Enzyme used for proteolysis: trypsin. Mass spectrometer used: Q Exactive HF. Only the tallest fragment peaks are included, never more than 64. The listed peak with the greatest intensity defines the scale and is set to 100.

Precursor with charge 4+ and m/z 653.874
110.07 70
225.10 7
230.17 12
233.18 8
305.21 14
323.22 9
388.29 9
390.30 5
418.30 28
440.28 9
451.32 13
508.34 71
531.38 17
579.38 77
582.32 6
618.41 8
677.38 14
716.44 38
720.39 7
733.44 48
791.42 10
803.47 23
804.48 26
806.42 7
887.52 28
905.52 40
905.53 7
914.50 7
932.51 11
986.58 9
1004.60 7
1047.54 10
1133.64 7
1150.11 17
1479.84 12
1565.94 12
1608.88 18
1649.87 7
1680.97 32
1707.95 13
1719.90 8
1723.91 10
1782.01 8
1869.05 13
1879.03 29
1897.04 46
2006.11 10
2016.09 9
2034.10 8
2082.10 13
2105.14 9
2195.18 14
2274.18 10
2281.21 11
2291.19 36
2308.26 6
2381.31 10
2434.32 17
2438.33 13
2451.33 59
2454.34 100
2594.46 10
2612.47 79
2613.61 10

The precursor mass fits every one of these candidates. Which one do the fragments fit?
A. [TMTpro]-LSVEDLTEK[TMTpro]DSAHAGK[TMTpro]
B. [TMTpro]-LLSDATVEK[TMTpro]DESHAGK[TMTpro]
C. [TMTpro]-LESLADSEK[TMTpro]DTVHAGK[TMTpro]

Select B ([TMTpro]-LLSDATVEK[TMTpro]DESHAGK[TMTpro]). The number of matched b and y ions is 10 for A, 26 for B and 9 for C.

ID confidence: firm
Labelled peaks:
H immonium	110.07
internal SH	225.10
whole tag	305.21
a1	390.30
b1	418.30
y1	451.32
y2	508.34
b2	531.38
y3	579.38
b3	618.41
internal EK[TMTpro]D	677.38
y4	716.44
b4	733.44
y5	803.47
b5	804.48
internal EK[TMTpro]DE	806.42
b6-H2O	887.52
b11 2+	905.52
b6	905.53
y6-H2O	914.50
y6	932.51
b7-H2O	986.58
b7	1004.60
y7	1047.54
b8	1133.64
y8	1479.84
b9	1565.94
y9	1608.88
b10	1680.97
y10	1707.95
a12	1869.05
b12-H2O	1879.03
b12	1897.04
a13	2006.11
b13-H2O	2016.09
b13	2034.10
y14	2082.10
b14	2105.14
y15	2195.18
precursor	2612.47